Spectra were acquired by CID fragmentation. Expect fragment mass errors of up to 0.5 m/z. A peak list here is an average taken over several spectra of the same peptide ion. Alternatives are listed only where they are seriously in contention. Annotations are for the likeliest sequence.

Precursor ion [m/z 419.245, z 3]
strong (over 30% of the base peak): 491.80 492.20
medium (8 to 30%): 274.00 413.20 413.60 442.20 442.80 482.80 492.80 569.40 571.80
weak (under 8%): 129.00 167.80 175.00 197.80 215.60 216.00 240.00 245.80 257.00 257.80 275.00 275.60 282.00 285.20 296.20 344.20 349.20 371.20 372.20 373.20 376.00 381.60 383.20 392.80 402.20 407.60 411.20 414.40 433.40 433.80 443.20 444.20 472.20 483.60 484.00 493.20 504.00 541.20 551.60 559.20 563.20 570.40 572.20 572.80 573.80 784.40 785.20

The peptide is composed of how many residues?
A total of 11 residues.

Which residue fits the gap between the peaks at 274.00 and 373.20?
It works out to 99.20, which fits valine (V) (residue mass 99.07).

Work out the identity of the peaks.
y3+ = 371.20 | y5+ = 569.40 | y5++ = 285.20 | y6++ = 349.20 | y8++ = 442.20 | y10++ = 571.80 | b2+ = 274.00 | b3+ = 373.20 | b5+ = 559.20 | b6++ = 344.20 | b9-H2O++ or y9-H2O++ = 482.80 | b9++ or y9++ = 491.80 | precursor-H2O+++ = 413.60 | y5+ 13C = 570.40

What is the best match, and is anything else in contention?
LC[+57.0215]VVSKPTPVR 0.99

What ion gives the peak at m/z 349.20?
Ion y6++ is the peak at m/z 349.20: the last 6 residues (KPTPVR), charge 2+.